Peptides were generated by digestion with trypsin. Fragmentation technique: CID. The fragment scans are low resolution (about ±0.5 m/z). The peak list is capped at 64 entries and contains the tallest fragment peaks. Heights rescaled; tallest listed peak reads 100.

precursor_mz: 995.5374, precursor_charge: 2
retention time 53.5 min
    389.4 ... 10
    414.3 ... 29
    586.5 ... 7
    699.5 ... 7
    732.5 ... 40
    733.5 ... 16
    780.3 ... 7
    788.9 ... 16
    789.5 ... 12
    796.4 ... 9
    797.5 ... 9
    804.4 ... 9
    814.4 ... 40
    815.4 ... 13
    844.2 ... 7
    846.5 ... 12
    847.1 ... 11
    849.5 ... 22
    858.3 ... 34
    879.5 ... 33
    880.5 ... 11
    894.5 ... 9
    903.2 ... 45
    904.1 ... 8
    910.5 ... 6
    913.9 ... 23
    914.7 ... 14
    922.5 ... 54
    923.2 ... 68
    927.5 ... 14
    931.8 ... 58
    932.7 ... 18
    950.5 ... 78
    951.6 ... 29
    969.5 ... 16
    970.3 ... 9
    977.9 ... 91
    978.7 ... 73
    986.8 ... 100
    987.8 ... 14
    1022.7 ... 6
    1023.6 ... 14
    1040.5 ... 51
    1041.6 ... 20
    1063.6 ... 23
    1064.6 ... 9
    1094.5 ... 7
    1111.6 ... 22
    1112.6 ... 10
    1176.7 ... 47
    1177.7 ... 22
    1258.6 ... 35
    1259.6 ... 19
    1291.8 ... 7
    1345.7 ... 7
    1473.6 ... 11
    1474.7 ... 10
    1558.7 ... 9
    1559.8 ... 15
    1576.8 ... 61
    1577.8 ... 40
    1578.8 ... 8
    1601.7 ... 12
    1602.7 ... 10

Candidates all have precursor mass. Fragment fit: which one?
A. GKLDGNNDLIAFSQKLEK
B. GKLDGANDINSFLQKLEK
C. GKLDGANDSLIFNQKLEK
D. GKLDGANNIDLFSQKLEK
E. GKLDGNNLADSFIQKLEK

It's A: GKLDGNNDLIAFSQKLEK.

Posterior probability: 99%
Interpreted peaks:
986.8  precursor-H2O²⁺
950.5  y8
1576.8  y14
922.5  b17²⁺
1040.5  b10
1176.7  y10
903.2  y16²⁺
814.4  b8
732.5  y6
1577.8  y14 isotope
1258.6  b12
858.3  b16²⁺
879.5  y7
414.3  b4
951.6  y8 isotope
1063.6  y9
1111.6  b11
1177.7  y10 isotope
1041.6  b10 isotope
1259.6  b12 isotope
788.9  y14²⁺
733.5  y6 isotope
1559.8  y14-NH3
1023.6  b10-NH3
927.5  b9
815.4  b8 isotope
846.5  y15²⁺
1601.7  b15
880.5  y7 isotope
1473.6  b14
1474.7  b14 isotope
1602.7  b15 isotope
389.4  y3
1112.6  b11 isotope
1064.6  y9 isotope
797.5  b8-NH3
796.4  b8-H2O
1094.5  b11-NH3
1291.8  y11
1345.7  b13
699.5  b7
910.5  b9-NH3
1022.7  b10-H2O